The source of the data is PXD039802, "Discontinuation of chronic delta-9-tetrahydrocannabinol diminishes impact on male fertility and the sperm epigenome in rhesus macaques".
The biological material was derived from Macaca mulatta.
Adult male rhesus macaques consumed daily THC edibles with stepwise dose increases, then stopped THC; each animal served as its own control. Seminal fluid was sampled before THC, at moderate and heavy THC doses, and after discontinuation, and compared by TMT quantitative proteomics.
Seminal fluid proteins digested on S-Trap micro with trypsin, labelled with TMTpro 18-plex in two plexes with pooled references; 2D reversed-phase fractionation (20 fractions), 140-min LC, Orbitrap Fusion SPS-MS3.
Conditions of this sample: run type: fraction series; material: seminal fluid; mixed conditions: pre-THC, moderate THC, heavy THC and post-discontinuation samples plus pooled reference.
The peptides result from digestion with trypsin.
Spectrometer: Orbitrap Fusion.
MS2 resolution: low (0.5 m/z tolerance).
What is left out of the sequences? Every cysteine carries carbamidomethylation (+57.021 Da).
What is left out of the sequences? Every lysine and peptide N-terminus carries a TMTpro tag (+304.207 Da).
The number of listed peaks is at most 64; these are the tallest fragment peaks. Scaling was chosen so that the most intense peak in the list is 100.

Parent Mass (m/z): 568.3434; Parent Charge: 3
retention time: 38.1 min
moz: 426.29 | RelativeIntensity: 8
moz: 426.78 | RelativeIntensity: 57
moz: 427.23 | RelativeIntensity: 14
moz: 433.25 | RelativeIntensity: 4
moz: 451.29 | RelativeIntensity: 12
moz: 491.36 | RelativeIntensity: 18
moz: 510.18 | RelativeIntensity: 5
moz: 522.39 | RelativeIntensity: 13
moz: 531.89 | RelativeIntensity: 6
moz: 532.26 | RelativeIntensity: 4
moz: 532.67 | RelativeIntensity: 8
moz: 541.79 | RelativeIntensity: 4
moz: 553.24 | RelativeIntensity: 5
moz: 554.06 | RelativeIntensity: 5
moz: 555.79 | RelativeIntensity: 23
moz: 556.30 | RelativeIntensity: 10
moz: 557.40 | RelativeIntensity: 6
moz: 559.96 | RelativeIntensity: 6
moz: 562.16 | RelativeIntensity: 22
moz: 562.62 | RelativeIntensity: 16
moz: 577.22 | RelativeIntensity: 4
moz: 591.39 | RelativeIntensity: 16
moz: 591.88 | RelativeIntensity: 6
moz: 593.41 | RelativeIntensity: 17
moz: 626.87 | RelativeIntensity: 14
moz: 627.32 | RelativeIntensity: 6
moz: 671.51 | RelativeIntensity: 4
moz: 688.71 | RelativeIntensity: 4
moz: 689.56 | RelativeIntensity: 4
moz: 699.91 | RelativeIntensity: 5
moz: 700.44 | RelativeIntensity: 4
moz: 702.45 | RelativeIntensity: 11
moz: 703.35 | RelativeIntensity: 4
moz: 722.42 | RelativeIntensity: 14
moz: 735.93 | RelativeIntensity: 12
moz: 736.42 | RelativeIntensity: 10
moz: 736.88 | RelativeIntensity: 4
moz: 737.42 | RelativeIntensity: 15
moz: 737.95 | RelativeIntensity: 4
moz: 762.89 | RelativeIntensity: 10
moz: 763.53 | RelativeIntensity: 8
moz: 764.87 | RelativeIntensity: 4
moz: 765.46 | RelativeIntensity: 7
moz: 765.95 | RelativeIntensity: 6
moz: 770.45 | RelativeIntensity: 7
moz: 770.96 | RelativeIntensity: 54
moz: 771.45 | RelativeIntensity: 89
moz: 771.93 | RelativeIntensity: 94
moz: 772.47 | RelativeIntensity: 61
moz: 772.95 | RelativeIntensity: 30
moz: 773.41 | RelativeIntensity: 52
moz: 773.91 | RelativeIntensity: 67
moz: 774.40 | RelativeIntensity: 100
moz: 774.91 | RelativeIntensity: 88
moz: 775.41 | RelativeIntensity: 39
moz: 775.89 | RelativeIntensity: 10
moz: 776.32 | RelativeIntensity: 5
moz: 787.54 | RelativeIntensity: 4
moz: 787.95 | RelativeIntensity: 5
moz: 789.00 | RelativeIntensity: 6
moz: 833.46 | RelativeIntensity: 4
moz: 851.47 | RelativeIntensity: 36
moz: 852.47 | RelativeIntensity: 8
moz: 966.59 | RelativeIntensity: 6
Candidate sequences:
1) KDEEAAK (99%)
Mods: only the fixed ones
Elemental formula: C56[13C]21H130N12[15N]6O23
Error: +0.0 ppm
Explained intensity: 18%
Backbone bonds with an ion: 6 of 6
Measured neutral mass: 1702.008 Da
Order not shown by the fragments: none
Fragment annotation:
y(5) 2+	426.29
b(2) 2+	427.23
y(1)	451.29
b(3) 2+	491.36
y(2)	522.39
b(4) 2+	555.79
precursor-H2O 3+	562.62
b(5) 2+	591.39
y(3)	593.41
b(6) 2+	626.87
y(4)	722.42
b(1)	737.42
y(5)	851.47
y(6)	966.59